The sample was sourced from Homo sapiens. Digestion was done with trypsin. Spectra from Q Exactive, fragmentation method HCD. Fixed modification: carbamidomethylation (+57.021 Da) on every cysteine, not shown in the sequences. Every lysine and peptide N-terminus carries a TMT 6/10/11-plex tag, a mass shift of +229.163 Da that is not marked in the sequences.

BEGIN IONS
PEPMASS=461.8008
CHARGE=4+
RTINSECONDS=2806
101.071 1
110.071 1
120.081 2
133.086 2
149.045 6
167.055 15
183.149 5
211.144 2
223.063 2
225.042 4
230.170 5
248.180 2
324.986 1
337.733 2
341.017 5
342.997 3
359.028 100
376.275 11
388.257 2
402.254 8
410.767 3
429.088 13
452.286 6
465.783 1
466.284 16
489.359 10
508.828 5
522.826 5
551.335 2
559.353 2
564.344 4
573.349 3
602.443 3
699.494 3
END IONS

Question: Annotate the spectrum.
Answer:
376.275: y1
489.359: y2
602.443: y3
699.494: y4
337.733: b2 2+
402.254: b3 2+
466.284: b4 2+
522.826: b5 2+
573.349: b6 2+
564.344: b6-H2O 2+
101.071: immonium Q
230.170: whole tag

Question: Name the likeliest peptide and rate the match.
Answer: SKEQLTPLIK (0.99)

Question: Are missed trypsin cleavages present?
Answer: The sequence shows 1: after K2.

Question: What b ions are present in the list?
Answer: b2, b3, b4, b5 and b6.

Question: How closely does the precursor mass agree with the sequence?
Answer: -0.6 ppm, based on a calculated m/z of 461.8011.